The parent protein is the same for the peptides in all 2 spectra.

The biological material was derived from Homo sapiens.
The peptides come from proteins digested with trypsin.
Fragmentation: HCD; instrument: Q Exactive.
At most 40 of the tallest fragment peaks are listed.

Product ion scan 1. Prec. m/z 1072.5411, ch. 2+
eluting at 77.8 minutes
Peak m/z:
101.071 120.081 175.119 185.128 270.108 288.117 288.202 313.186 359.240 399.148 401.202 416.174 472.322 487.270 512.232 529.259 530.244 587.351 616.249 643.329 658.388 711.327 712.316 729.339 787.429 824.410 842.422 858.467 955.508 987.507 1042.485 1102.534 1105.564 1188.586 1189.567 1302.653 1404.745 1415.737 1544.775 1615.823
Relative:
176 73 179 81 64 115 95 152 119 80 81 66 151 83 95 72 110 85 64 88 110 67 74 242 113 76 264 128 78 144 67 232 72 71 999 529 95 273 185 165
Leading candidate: IAQSEAELISDEAQ[Deamidated]ADLALR - 0.99
Peak identities: 175.119 [y1] | 288.202 [y2] | 359.240 [y3] | 472.322 [y4] | 587.351 [y5] | 658.388 [y6] | 787.429 [y7] | 858.467 [y8] | 987.507 [y9] | 1102.534 [y10] | 1189.567 [y11] | 1302.653 [y12] | 1415.737 [y13] | 1544.775 [y14] | 1615.823 [y15] | 185.128 [b2] | 313.186 [b3] | 529.259 [b5] | 729.339 [b7] | 842.422 [b8] | 955.508 [b9] | 512.232 [b5-NH3] | 711.327 [b7-H2O] | 712.316 [b7-NH3] | 824.410 [b8-H2O] | 270.108 [SEA-H2O internal] | 288.117 [SEA internal] | 416.174 [AQSE internal] | 101.071 [immonium Q]

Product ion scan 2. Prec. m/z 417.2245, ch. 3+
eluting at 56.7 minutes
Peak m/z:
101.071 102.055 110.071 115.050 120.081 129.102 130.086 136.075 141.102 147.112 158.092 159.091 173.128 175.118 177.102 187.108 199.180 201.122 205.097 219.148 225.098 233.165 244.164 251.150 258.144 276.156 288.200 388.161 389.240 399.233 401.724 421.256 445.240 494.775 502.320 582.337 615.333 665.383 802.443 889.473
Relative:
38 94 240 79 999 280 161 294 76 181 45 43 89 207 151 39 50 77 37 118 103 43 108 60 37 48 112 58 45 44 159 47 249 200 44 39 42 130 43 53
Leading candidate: GGFVSHYLLEK - 0.99
Peak identities: 147.112 [y1] | 276.156 [y2] | 389.240 [y3] | 502.320 [y4] | 665.383 [y5] | 802.443 [y6] | 401.724 [y6(2+)] | 889.473 [y7] | 445.240 [y7(2+)] | 494.775 [y8(2+)] | 115.050 [b2] | 129.102 [y1-H2O] | 130.086 [y1-NH3] | 258.144 [y2-H2O] | 177.102 [GF-CO internal] | 187.108 [VS internal] | 205.097 [GF internal] | 225.098 [SH internal] | 388.161 [SHY internal] | 102.055 [immonium E] | 110.071 [immonium H] | 120.081 [immonium F] | 136.075 [immonium Y]

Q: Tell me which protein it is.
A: Unconventional myosin-VI (MYO6, Q9UM54).

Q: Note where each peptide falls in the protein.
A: GGFVSHYLLEK (222-232), IAQSEAELISDEAQADLALR (1016-1035).

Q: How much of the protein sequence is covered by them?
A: 31 of 1294 residues covered (2%).